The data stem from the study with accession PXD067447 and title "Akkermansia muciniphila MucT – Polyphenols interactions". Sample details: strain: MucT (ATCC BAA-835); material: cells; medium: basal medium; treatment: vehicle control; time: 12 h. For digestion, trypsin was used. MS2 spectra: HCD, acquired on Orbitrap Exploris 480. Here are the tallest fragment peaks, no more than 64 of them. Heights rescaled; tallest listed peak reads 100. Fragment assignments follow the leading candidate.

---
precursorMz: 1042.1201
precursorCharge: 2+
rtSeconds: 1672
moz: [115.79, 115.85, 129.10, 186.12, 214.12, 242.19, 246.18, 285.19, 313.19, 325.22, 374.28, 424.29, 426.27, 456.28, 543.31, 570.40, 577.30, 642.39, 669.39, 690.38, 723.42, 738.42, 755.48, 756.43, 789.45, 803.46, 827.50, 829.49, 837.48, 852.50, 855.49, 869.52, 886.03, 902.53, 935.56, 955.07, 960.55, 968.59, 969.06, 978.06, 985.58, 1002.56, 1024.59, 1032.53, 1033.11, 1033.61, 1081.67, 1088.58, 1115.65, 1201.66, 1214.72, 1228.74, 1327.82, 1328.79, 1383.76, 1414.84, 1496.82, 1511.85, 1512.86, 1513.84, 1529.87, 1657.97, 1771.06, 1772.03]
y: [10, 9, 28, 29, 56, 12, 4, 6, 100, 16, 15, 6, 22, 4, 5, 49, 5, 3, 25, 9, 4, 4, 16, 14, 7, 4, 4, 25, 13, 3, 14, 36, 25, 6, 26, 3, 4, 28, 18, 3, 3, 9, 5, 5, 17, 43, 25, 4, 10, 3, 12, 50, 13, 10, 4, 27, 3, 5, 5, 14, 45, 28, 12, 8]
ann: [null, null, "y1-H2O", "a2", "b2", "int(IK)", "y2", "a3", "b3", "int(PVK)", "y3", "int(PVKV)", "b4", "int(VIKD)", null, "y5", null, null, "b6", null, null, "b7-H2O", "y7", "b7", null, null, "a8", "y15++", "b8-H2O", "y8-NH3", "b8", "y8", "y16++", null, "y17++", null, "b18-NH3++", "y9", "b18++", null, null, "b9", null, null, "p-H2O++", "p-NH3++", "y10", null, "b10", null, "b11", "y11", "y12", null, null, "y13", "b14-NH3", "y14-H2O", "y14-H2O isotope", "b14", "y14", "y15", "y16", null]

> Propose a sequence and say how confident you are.
1. NVVIKDSVFLVNGQPVKVK: 99%

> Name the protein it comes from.
beta-galactosidase (Amuc_0824, B2UQC2), residues 399 to 417.